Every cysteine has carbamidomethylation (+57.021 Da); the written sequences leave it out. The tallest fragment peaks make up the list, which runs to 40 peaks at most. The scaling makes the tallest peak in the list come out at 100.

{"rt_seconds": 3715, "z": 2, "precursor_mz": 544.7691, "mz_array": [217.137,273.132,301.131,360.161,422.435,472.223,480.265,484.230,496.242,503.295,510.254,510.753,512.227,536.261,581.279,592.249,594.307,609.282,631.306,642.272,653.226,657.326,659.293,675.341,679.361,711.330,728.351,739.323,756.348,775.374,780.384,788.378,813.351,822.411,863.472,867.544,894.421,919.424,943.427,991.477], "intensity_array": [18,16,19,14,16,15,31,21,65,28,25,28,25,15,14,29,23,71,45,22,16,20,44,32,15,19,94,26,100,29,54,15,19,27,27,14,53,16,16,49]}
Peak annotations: y3 +FWK at 480.265 | y4 +N at 594.307 | y5 +W at 780.384 | y6 +N at 894.421 | y7 +P at 991.477 | y7 2+ at 496.242 | b5 at 609.282 | b6 +F at 756.348 | b5-NH3 at 592.249 | b6-NH3 at 739.323 | a6 at 728.351 | parent-NH3 2+ at 536.261 | int(NW) at 301.131 | int(PNWN) at 512.227 | int(PNWNF) at 659.293
Top candidate: PPNWNFWK [99%]
Formula: C55H69N13O11
Mass error: -0.3 ppm
Matched intensity: 57%
Cleavages seen: 6 of 7
Neutral mass: 1087.524 Da
Specificity: one end was not made by the enzyme
Residues the ladder does not order: W7-K8

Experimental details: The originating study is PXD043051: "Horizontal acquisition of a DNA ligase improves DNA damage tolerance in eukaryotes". Species sampled: Adineta vaga. Conditions of this sample: material: whole animal soluble protein extract. Proteolytic enzyme: trypsin. These spectra were measured on timsTOF Pro.